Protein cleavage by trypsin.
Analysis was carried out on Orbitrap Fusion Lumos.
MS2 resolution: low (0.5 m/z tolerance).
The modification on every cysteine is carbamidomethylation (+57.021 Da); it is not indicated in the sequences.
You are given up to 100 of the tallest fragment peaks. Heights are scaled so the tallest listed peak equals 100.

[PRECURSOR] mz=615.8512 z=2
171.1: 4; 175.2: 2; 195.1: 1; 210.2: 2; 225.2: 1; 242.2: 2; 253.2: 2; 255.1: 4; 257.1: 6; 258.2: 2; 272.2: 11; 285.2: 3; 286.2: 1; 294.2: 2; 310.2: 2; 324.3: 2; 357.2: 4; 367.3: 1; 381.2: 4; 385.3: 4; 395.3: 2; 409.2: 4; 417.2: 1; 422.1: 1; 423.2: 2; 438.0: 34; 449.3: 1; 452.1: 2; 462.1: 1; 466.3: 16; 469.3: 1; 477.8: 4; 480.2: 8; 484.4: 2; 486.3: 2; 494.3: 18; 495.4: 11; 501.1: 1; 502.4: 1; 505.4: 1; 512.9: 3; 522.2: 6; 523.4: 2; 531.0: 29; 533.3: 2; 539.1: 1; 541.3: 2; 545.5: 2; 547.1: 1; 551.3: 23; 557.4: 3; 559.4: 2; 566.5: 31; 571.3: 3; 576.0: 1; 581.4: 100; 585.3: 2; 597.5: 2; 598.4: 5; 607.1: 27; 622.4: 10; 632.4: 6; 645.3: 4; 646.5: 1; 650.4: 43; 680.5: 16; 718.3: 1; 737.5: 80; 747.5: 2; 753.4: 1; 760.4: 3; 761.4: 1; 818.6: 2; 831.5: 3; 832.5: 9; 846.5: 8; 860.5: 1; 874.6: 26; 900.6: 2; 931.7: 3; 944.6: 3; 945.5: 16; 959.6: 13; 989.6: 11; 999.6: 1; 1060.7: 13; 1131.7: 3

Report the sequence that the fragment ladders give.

The uncharged mass of the precursor at m/z 615.8512 (2+) is 1229.688 Da.

The y series is read from the C-terminus and starts from water plus a proton (19.018):
y1 175.2: +156.2 = R
y2 272.2: +97.0 = P
y3 385.3: +113.1 = L/I
y4 484.4: +99.1 = V
y5 581.4: +97.0 = P
y6 680.5: +99.1 = V
y7 737.5: +57.0 = G
y8 874.6: +137.1 = H
y9 989.6: +115.0 = D
y10 1060.7: +71.1 = A
y11 1131.7: +71.0 = A
From the last y ion to the whole peptide (MH+): 99.0 = V

For the b series, read from the N-terminus and start from a proton (1.007):
b2 171.1: +170.1 = a mass that would fit A + V, or G + L/I
b? 357.2: +186.1 = a mass that would fit W, or A + D, or E + G, or S + V
b? 494.3: +137.1 = H
b? 551.3: +57.0 = G
b? 650.4: +99.1 = V
b? 846.5: +196.1 = a mass that would fit P + V
b? 959.6: +113.1 = L/I
Step from the final b ion to the whole peptide (MH+ - H2O): 253.1 = a mass that would fit P + R

This spectrum was matched to VAADHGVPVIPR, which has a computed mass of 1229.688 Da. Telling L from I takes more than these masses.

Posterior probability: 99%
Ions assigned: 171.1: b2; 175.2: y1; 255.1: y2-NH3; 272.2: y2; 357.2: b4; 385.3: y3; 438.0: y8 2+; 466.3: a5 or y4-H2O; 480.2: b10 2+; 484.4: y4; 494.3: b5; 531.0: y10 2+; 533.3: b6-H2O; 551.3: b6; 557.4: y11-H2O 2+; 566.5: y11 2+; 581.4: y5; 607.1: p-H2O 2+; 622.4: a7; 632.4: b7-H2O; 650.4: b7; 680.5: y6; 737.5: y7; 846.5: b9; 874.6: y8; 931.7: a10; 959.6: b10; 989.6: y9; 1060.7: y10; 1131.7: y11